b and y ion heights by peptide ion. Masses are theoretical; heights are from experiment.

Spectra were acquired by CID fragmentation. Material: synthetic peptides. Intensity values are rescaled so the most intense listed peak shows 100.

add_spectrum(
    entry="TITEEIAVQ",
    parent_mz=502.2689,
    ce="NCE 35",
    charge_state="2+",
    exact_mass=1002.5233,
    data=[(147.076, 29, "y1"), (215.139, 8, "b2"), (246.145, 25, "y2"), (316.187, 3, "b3"), (317.182, 59, "y3"), (430.266, 21, "y4"), (445.229, 68, "b4"), (559.309, 4, "y5"), (574.272, 17, "b5"), (687.356, 100, "b6"), (688.351, 32, "y6"), (758.393, 23, "b7"), (789.399, 13, "y7"), (857.461, 76, "b8")]
)

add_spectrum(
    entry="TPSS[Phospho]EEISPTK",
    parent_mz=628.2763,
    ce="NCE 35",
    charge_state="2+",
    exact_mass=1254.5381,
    data=[(199.108, 20, "b2"), (248.160, 5, "y2"), (286.140, 9, "b3"), (337.690, 2, "y6²⁺"), (345.213, 43, "y3"), (432.245, 100, "y4"), (453.138, 6, "b4"), (485.710, 1, "y8²⁺"), (529.226, 10, "y9²⁺"), (545.329, 29, "y5"), (577.753, 89, "y10²⁺"), (582.181, 15, "b5"), (674.372, 31, "y6"), (711.223, 23, "b6"), (803.415, 13, "y7"), (824.307, 20, "b7"), (911.339, 7, "b8"), (1008.392, 2, "b9"), (1057.445, 15, "y9"), (1109.440, 4, "b10")]
)

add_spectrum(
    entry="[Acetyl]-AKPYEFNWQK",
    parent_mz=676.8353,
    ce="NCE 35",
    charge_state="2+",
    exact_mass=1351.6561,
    data=[(242.150, 1, "b2"), (275.171, 1, "y2"), (339.203, 1, "b3"), (461.251, 3, "y3"), (502.266, 1, "b4"), (539.753, 1, "b8²⁺"), (556.264, 19, "y8²⁺"), (575.294, 4, "y4"), (620.311, 32, "y9²⁺"), (631.309, 4, "b5"), (722.362, 13, "y5"), (778.377, 2, "b6"), (851.405, 7, "y6"), (892.420, 3, "b7"), (1014.468, 7, "y7"), (1078.499, 1, "b8"), (1111.521, 100, "y8"), (1206.558, 2, "b9")]
)

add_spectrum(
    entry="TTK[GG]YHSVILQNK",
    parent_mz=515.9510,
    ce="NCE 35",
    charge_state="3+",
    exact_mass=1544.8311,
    data=[(203.103, 14, "b2"), (261.156, 5, "y2"), (308.195, 3, "y5²⁺"), (357.729, 2, "y6²⁺"), (373.185, 10, "b5²⁺"), (389.214, 7, "y3"), (401.245, 6, "y7²⁺"), (416.701, 7, "b6²⁺"), (445.241, 13, "b3"), (466.235, 17, "b7²⁺"), (469.775, 15, "y8²⁺"), (502.298, 30, "y4"), (522.777, 4, "b8²⁺"), (551.306, 24, "y9²⁺"), (579.319, 6, "b9²⁺"), (608.304, 6, "b4"), (615.382, 43, "y5"), (643.349, 6, "b10²⁺"), (672.375, 100, "y10²⁺"), (700.370, 6, "b11²⁺"), (714.451, 16, "y6"), (722.899, 30, "y11²⁺"), (745.363, 10, "b5"), (801.483, 17, "y7"), (832.395, 1, "b6"), (931.463, 2, "b7"), (938.542, 2, "y8")]
)

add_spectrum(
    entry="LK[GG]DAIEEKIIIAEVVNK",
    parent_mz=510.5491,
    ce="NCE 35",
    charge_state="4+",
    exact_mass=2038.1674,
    data=[(230.150, 4, "y4²⁺"), (261.156, 7, "y2"), (294.671, 3, "y5²⁺"), (328.192, 2, "b5²⁺"), (330.190, 11, "y6²⁺"), (347.857, 1, "b8³⁺"), (356.229, 4, "b2"), (360.224, 31, "y3"), (386.732, 5, "y7²⁺"), (392.714, 1, "b6²⁺"), (419.259, 1, "y11³⁺"), (423.247, 4, "b10³⁺"), (443.274, 2, "y8²⁺"), (457.235, 2, "b7²⁺"), (459.293, 32, "y4"), (460.941, 9, "b11³⁺"), (462.273, 6, "y12³⁺"), (471.256, 2, "b3"), (484.620, 32, "b12³⁺"), (499.816, 4, "y9²⁺"), (499.968, 1, "y13³⁺"), (521.282, 1, "b8²⁺"), (523.647, 2, "y14³⁺"), (527.635, 7, "b13³⁺"), (542.293, 5, "b4"), (560.657, 19, "b14³⁺"), (563.863, 2, "y10²⁺"), (577.824, 5, "b9²⁺"), (588.335, 27, "y5"), (593.680, 5, "b15³⁺"), (628.385, 5, "y11²⁺"), (631.695, 1, "b16³⁺"), (634.366, 100, "b10²⁺"), (642.702, 20, "y16³⁺"), (655.377, 5, "b5"), (659.372, 24, "y6"), (690.909, 47, "b11²⁺"), (692.906, 15, "y12²⁺"), (726.427, 25, "b12²⁺"), (749.448, 1, "y13²⁺"), (772.456, 3, "y7"), (790.948, 26, "b13²⁺"), (840.483, 4, "b14²⁺")]
)

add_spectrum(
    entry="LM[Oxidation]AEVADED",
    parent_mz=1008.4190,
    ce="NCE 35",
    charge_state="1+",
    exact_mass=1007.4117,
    data=[(332.164, 4, "b3"), (378.114, 2, "y3"), (449.151, 2, "y4"), (461.206, 13, "b4"), (548.220, 14, "y5"), (560.275, 29, "b5"), (631.312, 28, "b6"), (677.262, 6, "y6"), (746.339, 54, "b7"), (748.300, 25, "y7"), (875.382, 100, "b8"), (895.335, 2, "y8")]
)

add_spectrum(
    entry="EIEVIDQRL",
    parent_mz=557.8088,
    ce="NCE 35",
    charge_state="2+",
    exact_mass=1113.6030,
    data=[(243.134, 6, "b2"), (288.203, 8, "y2"), (322.690, 1, "y5²⁺"), (372.177, 12, "b3"), (416.262, 22, "y3"), (436.745, 8, "y7²⁺"), (471.245, 17, "b4"), (492.261, 25, "b8²⁺"), (531.289, 100, "y4"), (584.329, 12, "b5"), (644.373, 97, "y5"), (699.356, 6, "b6"), (743.441, 25, "y6"), (827.415, 2, "b7"), (872.484, 21, "y7")]
)

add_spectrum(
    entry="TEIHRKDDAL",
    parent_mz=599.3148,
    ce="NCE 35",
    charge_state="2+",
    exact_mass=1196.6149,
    data=[(203.139, 11, "y2"), (231.098, 22, "b2"), (318.166, 2, "y3"), (344.182, 2, "b3"), (359.198, 1, "y6²⁺"), (383.222, 22, "b6²⁺"), (427.728, 26, "y7²⁺"), (433.193, 2, "y4"), (440.735, 24, "b7²⁺"), (481.241, 8, "b4"), (484.270, 96, "y8²⁺"), (498.249, 100, "b8²⁺"), (533.767, 78, "b9²⁺"), (548.791, 6, "y9²⁺"), (561.288, 10, "y5"), (637.342, 8, "b5"), (717.389, 18, "y6"), (765.437, 15, "b6"), (854.448, 25, "y7"), (880.464, 7, "b7"), (967.532, 6, "y8"), (995.490, 2, "b8")]
)

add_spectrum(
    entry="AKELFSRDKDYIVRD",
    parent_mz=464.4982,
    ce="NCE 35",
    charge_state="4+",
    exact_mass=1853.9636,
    data=[(200.139, 5, "b2"), (251.653, 2, "y4²⁺"), (290.146, 2, "y2"), (329.182, 2, "b3"), (333.184, 2, "y5²⁺"), (389.214, 32, "y3"), (390.698, 7, "y6²⁺"), (397.544, 13, "b10³⁺"), (416.737, 1, "b7²⁺"), (422.886, 1, "y10³⁺"), (442.266, 20, "b4"), (451.898, 10, "b11³⁺"), (454.745, 2, "y7²⁺"), (471.909, 2, "y11³⁺"), (474.251, 5, "b8²⁺"), (489.593, 5, "b12³⁺"), (502.298, 18, "y4"), (509.604, 19, "y12³⁺"), (538.298, 7, "b9²⁺"), (552.618, 100, "y13³⁺"), (589.334, 5, "b5"), (590.309, 2, "y9²⁺"), (595.812, 24, "b10²⁺"), (633.826, 8, "y10²⁺"), (665.362, 11, "y5"), (677.344, 5, "b11²⁺"), (707.360, 15, "y11²⁺"), (763.902, 2, "y12²⁺"), (780.389, 3, "y6"), (828.423, 2, "y13²⁺")]
)

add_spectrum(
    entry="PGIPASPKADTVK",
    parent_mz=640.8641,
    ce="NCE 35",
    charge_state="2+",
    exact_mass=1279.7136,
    data=[(268.166, 11, "b3"), (331.198, 1, "y6²⁺"), (347.229, 7, "y3"), (365.218, 2, "b4"), (379.724, 2, "y7²⁺"), (423.240, 4, "y8²⁺"), (436.255, 2, "b5"), (458.759, 3, "y9²⁺"), (462.256, 17, "y4"), (467.753, 2, "b10²⁺"), (507.285, 100, "y10²⁺"), (523.287, 5, "b6"), (533.293, 2, "y5"), (563.827, 10, "y11²⁺"), (567.811, 4, "b12²⁺"), (592.338, 8, "y12²⁺"), (620.340, 3, "b7"), (758.441, 12, "y7"), (845.473, 7, "y8"), (916.510, 5, "y9"), (934.499, 8, "b10"), (1013.563, 66, "y10"), (1035.547, 2, "b11"), (1134.615, 9, "b12")]
)

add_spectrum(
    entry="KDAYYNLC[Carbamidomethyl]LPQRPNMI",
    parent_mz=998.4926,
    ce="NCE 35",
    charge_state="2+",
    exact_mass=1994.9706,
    data=[(474.238, 4, "y4"), (478.230, 2, "b4"), (484.771, 2, "y8²⁺"), (571.271, 1, "b9²⁺"), (621.328, 2, "y10²⁺"), (630.339, 7, "y5"), (641.293, 5, "b5"), (678.350, 2, "y11²⁺"), (755.336, 4, "b6"), (758.398, 4, "y6"), (759.881, 2, "y12²⁺"), (761.877, 2, "b12²⁺"), (810.404, 4, "b13²⁺"), (841.413, 3, "y13²⁺"), (855.451, 100, "y7"), (867.425, 18, "b14²⁺"), (868.420, 14, "b7"), (876.932, 2, "y14²⁺"), (932.945, 25, "b15²⁺"), (934.445, 13, "y15²⁺"), (968.535, 31, "y8"), (1028.451, 7, "b8"), (1128.565, 35, "y9"), (1141.535, 39, "b9"), (1238.587, 2, "b10"), (1241.649, 12, "y10"), (1355.692, 16, "y11"), (1366.646, 6, "b11"), (1518.756, 10, "y12"), (1522.747, 8, "b12"), (1681.819, 3, "y13"), (1752.856, 4, "y14"), (1867.883, 4, "y15")]
)

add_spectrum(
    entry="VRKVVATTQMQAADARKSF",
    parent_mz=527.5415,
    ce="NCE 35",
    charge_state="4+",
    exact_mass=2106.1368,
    data=[(166.086, 6, "y1"), (242.174, 3, "b4²⁺"), (253.118, 5, "y2"), (256.177, 5, "b2"), (269.161, 3, "y4²⁺"), (291.708, 6, "b5²⁺"), (304.679, 100, "y5²⁺"), (327.227, 10, "b6²⁺"), (328.538, 3, "b9³⁺"), (331.842, 2, "y9³⁺"), (362.193, 6, "y6²⁺"), (372.218, 2, "b10³⁺"), (375.522, 3, "y10³⁺"), (377.750, 8, "b7²⁺"), (381.213, 3, "y3"), (384.272, 8, "b3"), (397.711, 13, "y7²⁺"), (414.904, 6, "b11³⁺"), (418.208, 5, "y11³⁺"), (428.274, 8, "b8²⁺"), (433.230, 14, "y8²⁺"), (438.583, 8, "b12³⁺"), (451.891, 11, "y12³⁺"), (462.262, 10, "b13³⁺"), (483.340, 33, "b4"), (485.573, 13, "y13³⁺"), (492.303, 27, "b9²⁺"), (497.259, 24, "y9²⁺"), (500.605, 10, "b14³⁺"), (509.252, 17, "y14³⁺"), (537.314, 5, "y4"), (542.275, 2, "y15³⁺"), (557.824, 14, "b10²⁺"), (562.779, 71, "y10²⁺"), (576.318, 5, "b16³⁺"), (582.409, 16, "b5"), (608.352, 16, "y5"), (617.996, 36, "y17³⁺"), (619.016, 24, "b17³⁺"), (621.853, 19, "b11²⁺"), (626.809, 63, "y11²⁺"), (648.027, 19, "b18³⁺"), (653.446, 27, "b6"), (657.372, 19, "b12²⁺"), (670.030, 6, "y18³⁺"), (677.333, 87, "y12²⁺"), (692.890, 5, "b13²⁺"), (723.378, 22, "y6"), (727.856, 67, "y13²⁺"), (750.404, 59, "b14²⁺"), (754.493, 16, "b7"), (763.375, 48, "y14²⁺"), (794.416, 14, "y7"), (812.909, 5, "y15²⁺"), (855.541, 3, "b8"), (865.453, 14, "y8"), (983.600, 2, "b9"), (993.511, 2, "y9")]
)

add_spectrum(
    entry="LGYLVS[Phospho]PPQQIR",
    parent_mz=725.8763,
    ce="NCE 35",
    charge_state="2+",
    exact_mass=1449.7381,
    data=[(288.203, 7, "y2"), (334.176, 20, "b3"), (369.716, 8, "y6²⁺"), (416.262, 7, "y3"), (447.260, 17, "b4"), (453.216, 8, "y7²⁺"), (502.750, 5, "y8²⁺"), (544.320, 4, "y4"), (546.329, 18, "b5"), (559.292, 5, "y9²⁺"), (640.824, 16, "y10²⁺"), (641.373, 20, "y5"), (669.334, 24, "y11²⁺"), (713.327, 12, "b6"), (738.426, 100, "y6"), (905.424, 64, "y7"), (907.432, 7, "b8"), (1004.492, 30, "y8"), (1117.577, 6, "y9"), (1163.550, 2, "b10"), (1276.634, 5, "b11")]
)